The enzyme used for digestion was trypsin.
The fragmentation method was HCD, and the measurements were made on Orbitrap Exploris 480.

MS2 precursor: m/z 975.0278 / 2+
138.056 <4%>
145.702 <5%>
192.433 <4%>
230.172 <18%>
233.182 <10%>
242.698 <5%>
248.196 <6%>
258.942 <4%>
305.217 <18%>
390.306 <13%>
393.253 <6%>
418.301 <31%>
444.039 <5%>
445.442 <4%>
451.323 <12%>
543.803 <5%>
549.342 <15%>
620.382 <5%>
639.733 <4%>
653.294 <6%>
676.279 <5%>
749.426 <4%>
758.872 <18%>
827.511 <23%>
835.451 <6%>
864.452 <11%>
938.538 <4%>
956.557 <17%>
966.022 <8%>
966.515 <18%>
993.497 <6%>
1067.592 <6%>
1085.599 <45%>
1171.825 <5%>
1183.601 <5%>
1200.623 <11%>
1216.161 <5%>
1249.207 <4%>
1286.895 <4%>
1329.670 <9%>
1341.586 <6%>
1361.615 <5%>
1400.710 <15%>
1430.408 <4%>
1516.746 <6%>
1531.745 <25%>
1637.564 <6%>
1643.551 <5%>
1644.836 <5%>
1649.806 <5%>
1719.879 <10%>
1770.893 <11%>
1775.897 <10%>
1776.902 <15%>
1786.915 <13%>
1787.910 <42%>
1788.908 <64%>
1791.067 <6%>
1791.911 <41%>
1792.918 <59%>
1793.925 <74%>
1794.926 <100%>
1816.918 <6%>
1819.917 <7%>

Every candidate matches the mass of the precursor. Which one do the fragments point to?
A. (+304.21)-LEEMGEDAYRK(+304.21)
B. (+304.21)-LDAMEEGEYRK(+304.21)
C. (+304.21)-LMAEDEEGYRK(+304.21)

C. Matched ions (b and y): 7 for A, 7 for B and 14 for C.

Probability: 99%
Matched peaks: intact tag = 305.217; a1 = 390.306; b1 = 418.301; y1 = 451.323; b2 = 549.342; b3 = 620.382; b4 = 749.426; y4 = 827.511; b5 = 864.452; y5-H2O = 938.538; y5 = 956.557; p-H2O²⁺ = 966.022; p-NH3²⁺ = 966.515; b6 = 993.497; y6-H2O = 1067.592; y6 = 1085.599; y7-NH3 = 1183.601; y7 = 1200.623; y8 = 1329.670; y9 = 1400.710; y10 = 1531.745